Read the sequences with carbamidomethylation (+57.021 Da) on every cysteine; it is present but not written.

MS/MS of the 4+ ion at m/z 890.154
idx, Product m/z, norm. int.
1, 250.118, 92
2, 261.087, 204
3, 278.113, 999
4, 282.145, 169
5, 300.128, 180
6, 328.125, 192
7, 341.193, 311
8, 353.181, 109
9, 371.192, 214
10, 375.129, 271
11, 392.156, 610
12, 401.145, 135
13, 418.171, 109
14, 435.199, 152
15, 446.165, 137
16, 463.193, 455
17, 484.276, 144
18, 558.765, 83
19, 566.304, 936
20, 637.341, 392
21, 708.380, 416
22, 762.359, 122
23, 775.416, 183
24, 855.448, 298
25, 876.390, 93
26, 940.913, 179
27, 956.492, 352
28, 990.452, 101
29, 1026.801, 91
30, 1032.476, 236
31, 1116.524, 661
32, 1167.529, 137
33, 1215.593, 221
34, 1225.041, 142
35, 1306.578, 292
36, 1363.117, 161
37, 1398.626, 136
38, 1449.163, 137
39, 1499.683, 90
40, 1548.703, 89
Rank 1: YNNAPTTALYDCRPYAGGNNEVCTFAAPQHGK
P(correct): 99%
Modified residues: only the fixed ones
Chemical formula: C153H225N45O50S2
Monoisotopic mass: 3556.5888 Da
Matched intensity: 84%
Bond coverage: 18 of 31
From protein: Matrix-associated zinc metalloprotease FibA (fibA, Q1CZD2)
Organism: Myxococcus xanthus
Observed mass: 3556.587 Da
Fragment ions: {"250.12": "a2", "261.09": "b2-17", "278.11": "b2", "300.13": "internal NNA", "341.19": "y3", "371.19": "internal APTT", "375.13": "b3-17", "392.16": "b3", "435.20": "a4", "446.17": "b4-17", "463.19": "b4", "484.28": "internal PTTAL", "558.77": "y10^2", "566.30": "y5", "637.34": "y6", "708.38": "y7", "855.45": "y8", "956.49": "y9", "1032.48": "y28^3", "1116.52": "y10", "1167.53": "y21^2", "1215.59": "y11", "1225.04": "y22^2", "1306.58": "y23^2", "1363.12": "y24^2", "1398.63": "y25^2", "1449.16": "y26^2", "1499.68": "y27^2"}

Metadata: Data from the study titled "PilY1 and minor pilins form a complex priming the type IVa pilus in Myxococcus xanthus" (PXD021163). In terms of species, the sample is from Myxococcus xanthus DK 1622. Experimental condition: strain: DK1622 derivative. The sample was digested using trypsin. What were the spectra measured on? Q Exactive.